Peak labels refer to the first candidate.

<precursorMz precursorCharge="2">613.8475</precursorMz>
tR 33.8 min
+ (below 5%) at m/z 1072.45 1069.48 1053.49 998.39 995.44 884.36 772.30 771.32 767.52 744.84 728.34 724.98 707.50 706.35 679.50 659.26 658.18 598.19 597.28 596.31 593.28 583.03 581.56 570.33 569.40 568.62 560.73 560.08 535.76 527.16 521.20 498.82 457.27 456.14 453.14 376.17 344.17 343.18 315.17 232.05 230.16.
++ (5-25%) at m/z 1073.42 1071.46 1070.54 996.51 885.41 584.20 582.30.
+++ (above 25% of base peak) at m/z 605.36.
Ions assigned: {"y2": 232.05, "a1": 315.17, "b1": 343.18, "b2": 456.14, "y4": 521.20, "b3": 569.40, "y5": 658.18, "y6": 771.32, "y7": 884.36, "b6": 995.44}
What it could be: {"(+229.16)-LLLHC(+57.02)EGR": "98%"}
Mods: a TMT 6/10/11-plex tag on the N-terminus and carbamidomethylation on C5; Formula: C50[13C]4H92N15[15N]O14S; Monoisotopic mass: 1225.6804 Da; Backbone bonds with an ion: 5 of 7; Protein match: Cell adhesion molecule 3 (CADM3, Q8N126); Protein positions: 250-257; Protein's organism: Homo sapiens; Order taken from the database: C5-E6, G7-R8

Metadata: The sample analysed here came from Homo sapiens. The protease here was trypsin. Setup: Orbitrap Fusion, CID. Expect fragment mass errors of up to 0.5 m/z.